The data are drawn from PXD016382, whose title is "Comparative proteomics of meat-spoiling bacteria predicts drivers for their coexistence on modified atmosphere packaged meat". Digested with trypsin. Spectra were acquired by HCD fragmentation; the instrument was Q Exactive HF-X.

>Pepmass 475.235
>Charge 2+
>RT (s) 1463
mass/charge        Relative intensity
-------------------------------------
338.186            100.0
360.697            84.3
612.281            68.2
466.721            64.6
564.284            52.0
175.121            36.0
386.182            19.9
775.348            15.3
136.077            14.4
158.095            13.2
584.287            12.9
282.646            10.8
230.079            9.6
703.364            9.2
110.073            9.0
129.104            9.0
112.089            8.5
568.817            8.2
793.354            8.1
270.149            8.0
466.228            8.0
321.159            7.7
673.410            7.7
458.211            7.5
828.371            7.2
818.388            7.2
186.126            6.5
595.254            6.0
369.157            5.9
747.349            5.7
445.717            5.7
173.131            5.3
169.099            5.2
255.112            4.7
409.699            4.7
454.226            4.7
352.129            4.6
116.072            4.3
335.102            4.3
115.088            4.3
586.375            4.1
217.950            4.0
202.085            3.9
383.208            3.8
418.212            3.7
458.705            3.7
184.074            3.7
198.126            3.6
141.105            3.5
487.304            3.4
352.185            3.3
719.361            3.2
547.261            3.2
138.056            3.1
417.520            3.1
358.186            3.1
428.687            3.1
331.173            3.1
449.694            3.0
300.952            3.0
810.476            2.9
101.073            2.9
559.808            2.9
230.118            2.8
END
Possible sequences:
- NDRPEYR (98%)
Chemical formula: C39H60N14O14; Intensity explained: 77%; Bond coverage: 5 of 6; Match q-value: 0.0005; Source protein: Alpha-glucosidase (KII88_07555, A0AB35G0W7); Species: Leuconostoc gelidum; Observed mass: 948.455 Da; Specificity: one end was not made by the enzyme; Order not shown by the fragments: P4-E5
Identified fragments:
Imm-R-NH3 112.089
Imm-Y 136.077
y1-NH3 158.095
y1 175.121
a2 202.085
b2 230.079
y4(2+) 282.646
y2-NH3 321.159
y2 338.186
y5-NH3(2+) 352.185
a3 358.186
y5(2+) 360.697
b3-NH3 369.157
int. RPE 383.208
b3 386.182
y6-NH3(2+) 409.699
y6(2+) 418.212
p-H2O(2+) 466.228
p-NH3(2+) 466.721
y4-NH3 547.261
y4 564.284
a5 584.287
b5-NH3 595.254
b5 612.281
y5-NH3 703.364
a6 747.349
b6 775.348
y6-NH3 818.388